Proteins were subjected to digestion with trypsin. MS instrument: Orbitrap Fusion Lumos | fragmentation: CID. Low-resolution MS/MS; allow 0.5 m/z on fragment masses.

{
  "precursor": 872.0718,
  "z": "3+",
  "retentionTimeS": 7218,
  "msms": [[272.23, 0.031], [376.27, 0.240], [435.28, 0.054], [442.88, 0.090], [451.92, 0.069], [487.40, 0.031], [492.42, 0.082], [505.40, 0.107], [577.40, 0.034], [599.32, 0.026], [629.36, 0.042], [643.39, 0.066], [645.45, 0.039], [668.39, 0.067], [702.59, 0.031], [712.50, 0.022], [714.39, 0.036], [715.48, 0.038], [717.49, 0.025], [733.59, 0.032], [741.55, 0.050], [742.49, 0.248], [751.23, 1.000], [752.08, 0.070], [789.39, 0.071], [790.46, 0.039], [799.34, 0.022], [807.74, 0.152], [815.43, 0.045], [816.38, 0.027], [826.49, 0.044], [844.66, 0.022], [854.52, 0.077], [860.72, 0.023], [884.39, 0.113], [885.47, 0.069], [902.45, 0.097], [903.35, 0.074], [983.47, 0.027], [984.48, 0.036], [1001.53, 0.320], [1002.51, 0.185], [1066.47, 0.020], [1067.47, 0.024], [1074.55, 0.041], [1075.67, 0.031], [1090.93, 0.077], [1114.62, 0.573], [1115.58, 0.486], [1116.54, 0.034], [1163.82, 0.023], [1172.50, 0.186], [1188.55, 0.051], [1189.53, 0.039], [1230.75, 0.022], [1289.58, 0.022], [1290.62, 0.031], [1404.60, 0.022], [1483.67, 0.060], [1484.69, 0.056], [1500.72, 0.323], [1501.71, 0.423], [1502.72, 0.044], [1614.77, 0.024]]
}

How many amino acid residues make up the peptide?
The peptide is 20 residues long.

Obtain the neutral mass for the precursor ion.
The expression (m/z − 1.00728) × 3 evaluates to 2613.194 Da.

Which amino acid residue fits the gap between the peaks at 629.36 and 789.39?
The two peaks differ by 160.03; this matches cysteine (C) with carbamidomethylation, residue mass 160.03.

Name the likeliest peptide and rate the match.
[TMT6plex]-DYC[Carbamidomethyl]FSVIPNTNGDIC[Carbamidomethyl]GHYPR
Probability correct: 0.99
Runners-up: -

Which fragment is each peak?
272.23 is y2, 435.28 is y3, 442.88 is y7-18^2 or b5-18^2, 492.42 is b6-18^2, 629.36 is y5, 645.45 is y11^2, 668.39 is b3, 702.59 is y12^2, 751.23 is y13^2, 789.39 is y6, 807.74 is y14^2, 815.43 is b4, 816.38 is b4 M+1, 884.39 is b5-18 or y7-18, 902.45 is y7 or b5, 983.47 is b6-18, 1001.53 is b6, 1002.51 is b6 M+1, 1074.55 is y9, 1075.67 is y9 M+1, 1114.62 is b7, 1115.58 is b7 M+1, 1172.50 is b18^2, 1188.55 is y10, 1189.53 is y10 M+1, 1289.58 is y11, 1483.67 is y13-17, 1484.69 is y13-17 M+1, 1500.72 is y13

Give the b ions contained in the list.
b3, b4, b6, b7 and b18.